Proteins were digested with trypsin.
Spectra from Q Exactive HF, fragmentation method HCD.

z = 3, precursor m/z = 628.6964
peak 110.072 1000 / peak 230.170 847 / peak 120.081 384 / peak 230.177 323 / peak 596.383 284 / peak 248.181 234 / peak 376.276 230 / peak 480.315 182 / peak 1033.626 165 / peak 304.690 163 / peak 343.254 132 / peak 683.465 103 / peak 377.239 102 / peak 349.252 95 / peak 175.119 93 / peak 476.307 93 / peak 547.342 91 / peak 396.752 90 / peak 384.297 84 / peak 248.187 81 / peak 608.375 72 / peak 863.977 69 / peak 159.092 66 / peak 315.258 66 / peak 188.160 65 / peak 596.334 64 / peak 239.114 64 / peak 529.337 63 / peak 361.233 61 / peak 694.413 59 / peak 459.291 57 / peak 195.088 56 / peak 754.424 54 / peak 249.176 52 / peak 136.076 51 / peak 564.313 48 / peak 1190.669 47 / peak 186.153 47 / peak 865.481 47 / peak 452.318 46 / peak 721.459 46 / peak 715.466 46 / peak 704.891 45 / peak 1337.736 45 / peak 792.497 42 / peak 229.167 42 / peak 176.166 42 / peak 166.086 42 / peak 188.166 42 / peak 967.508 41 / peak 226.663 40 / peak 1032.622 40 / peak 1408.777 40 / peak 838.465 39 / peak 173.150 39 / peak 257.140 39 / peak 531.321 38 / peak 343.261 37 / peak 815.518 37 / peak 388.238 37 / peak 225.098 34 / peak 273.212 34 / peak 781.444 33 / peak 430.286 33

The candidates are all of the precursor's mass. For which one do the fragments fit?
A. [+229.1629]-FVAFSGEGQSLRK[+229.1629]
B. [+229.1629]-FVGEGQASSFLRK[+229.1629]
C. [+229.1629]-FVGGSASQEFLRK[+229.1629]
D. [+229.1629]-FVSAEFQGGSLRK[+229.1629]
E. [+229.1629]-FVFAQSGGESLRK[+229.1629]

The answer is A, [+229.1629]-FVAFSGEGQSLRK[+229.1629]. Compare the matched b and y ions: 14 for A, 6 for B, 6 for C, 6 for D and 8 for E.

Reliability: confident
Ions assigned:
m/z 376.276: y1+ +K[+229.1629]
m/z 459.291: y6++
m/z 1190.669: y9+ +SGE
m/z 1337.736: y10+ +F
m/z 1408.777: y11+ +A
m/z 704.891: y11++
m/z 754.424: y12++ +V
m/z 377.239: b1+ +[+229.1629]-F
m/z 476.307: b2+ +V
m/z 547.342: b3+ +A
m/z 694.413: b4+ +F
m/z 781.444: b5+ +S
m/z 838.465: b6+ +G
m/z 967.508: b7+ +E
m/z 715.466: y4-NH3+
m/z 529.337: b3-H2O+
m/z 120.081: immonium F
m/z 230.170: cleaved tag